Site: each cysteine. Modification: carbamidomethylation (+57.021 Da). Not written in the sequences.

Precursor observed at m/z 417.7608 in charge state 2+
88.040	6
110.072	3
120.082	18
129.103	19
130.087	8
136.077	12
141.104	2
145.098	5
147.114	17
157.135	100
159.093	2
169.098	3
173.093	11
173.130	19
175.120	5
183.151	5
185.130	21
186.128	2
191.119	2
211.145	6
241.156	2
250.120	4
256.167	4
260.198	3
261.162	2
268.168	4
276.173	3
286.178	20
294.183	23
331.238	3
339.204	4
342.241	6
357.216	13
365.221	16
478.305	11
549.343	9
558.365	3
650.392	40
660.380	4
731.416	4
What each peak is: 147.11 y1 +K, 294.18 y2 +F, 365.22 y3 +A, 478.31 y4 +L, 549.34 y5 +A, 650.39 y6 +T, 185.13 b2 +AI, 286.18 b3 +T, 357.22 b4 +A, 129.10 y1-H2O, 130.09 y1-NH3, 276.17 y2-H2O, 268.17 b3-H2O, 339.20 b4-H2O, 157.14 a2, 145.10 internal TA-CO, 173.09 internal TA, 256.17 internal ALA, 120.08 immonium F
Peptide: AITALAFK
Certainty: 99%
PTMs: none; Formula: C40H67N9O10; Share of listed intensity explained: 78%; Bonds covered: 6 of 7; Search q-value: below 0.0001; Measured neutral mass: 833.507 Da; Order not shown by the fragments: A1-I2

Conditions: Biological source: Bombyx mori. Experimental condition: material: whole animal; time: egg, freshly laid (white); stage: egg. Proteins were cut into peptides with trypsin. Instrument used: Orbitrap Exploris 480. Fragmentation used: HCD.